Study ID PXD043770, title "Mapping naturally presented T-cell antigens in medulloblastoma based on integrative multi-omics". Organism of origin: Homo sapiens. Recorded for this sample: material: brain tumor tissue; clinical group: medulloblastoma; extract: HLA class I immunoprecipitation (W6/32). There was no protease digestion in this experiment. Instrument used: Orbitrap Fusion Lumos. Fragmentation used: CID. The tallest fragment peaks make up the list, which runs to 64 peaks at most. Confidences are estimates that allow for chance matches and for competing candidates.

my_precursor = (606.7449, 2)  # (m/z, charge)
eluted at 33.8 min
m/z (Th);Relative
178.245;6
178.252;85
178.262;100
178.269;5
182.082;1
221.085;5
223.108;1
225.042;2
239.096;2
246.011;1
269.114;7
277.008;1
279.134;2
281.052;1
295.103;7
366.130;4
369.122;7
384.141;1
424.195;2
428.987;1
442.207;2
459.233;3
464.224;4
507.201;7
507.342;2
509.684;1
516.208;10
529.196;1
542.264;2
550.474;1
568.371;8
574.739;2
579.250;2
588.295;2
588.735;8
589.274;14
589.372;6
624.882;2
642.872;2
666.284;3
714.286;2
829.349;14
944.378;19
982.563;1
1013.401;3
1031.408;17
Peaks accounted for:
| m/z | ion |
|---|---|
| 944.378 | b8 |
| 1031.408 | b9 |
| 829.349 | b7 |
| 516.208 | b9^2 |
| 269.114 | y2 |
| 507.201 | b9-H2O^2 |
| 366.130 | y3-H2O |
| 464.224 | b4 |
| 666.284 | b6 |
| 1013.401 | b9-H2O |
| 579.250 | b5 |
| 182.082 | y1 |
| 529.196 | y4-H2O |
| 384.141 | y3 |
Likeliest peptide: GSYRDSYDSY, 99%
Molecular formula: C52H69N13O21
Calculated monoisotopic mass: 1211.4731 Da
Precursor mass error: +1.8 ppm
Share of listed intensity explained: 25%
Bonds covered: 6 of 9
Protein match: Cold-inducible RNA-binding protein (CIRBP, Q14011)
Protein positions: 158-167
Neutral mass: 1211.475 Da